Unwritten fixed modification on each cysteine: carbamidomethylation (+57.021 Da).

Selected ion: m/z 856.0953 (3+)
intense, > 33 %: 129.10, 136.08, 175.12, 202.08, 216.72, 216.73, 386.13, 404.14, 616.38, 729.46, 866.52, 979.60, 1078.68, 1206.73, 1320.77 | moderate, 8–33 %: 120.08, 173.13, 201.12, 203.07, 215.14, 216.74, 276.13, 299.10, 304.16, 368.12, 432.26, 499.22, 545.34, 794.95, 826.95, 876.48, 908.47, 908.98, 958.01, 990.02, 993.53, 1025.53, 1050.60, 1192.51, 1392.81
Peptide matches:
1. DSNSLAYYNM[+15.9949]ANGAVIHLALKER 0.99
Mods: oxidation on M10; Chemical formula: C111H176N32O36S; Theoretical neutral mass: 2565.2646 Da; Precursor error: -0.2 ppm; Intensity explained: 74%; Bond coverage: 17 of 22; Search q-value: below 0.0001; Protein: Splicing factor 3A subunit 1 (SF3A1, Q15459); Residues: 766-788
Peak assignments:
immonium Y	136.08
int SL-28	173.13
y1	175.12
int SL	201.12
int SN	202.08
b2	203.07
b3-18	299.10
y2	304.16
b4-18	386.13
b4	404.14
y3	432.26
b5-18	499.22
y4	545.34
y5	616.38
y6	729.46
y15-64^2	794.95
y15^2	826.95
y7	866.52
y16-64^2	876.48
y16^2	908.47
y17-64^2	958.01
y8	979.60
y17^2	990.02
y18-64^2	993.53
y18^2	1025.53
y9	1078.68
y11	1206.73
y12	1320.77

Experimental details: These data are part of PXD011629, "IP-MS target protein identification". Experimental condition: material: SDS-PAGE gel band of immunoprecipitate; treatment: immunoprecipitation with monoclonal antibody; extract: antibody pull-down, in-gel digest. Digestion enzyme: trypsin. The technique used to fragment the peptides was HCD.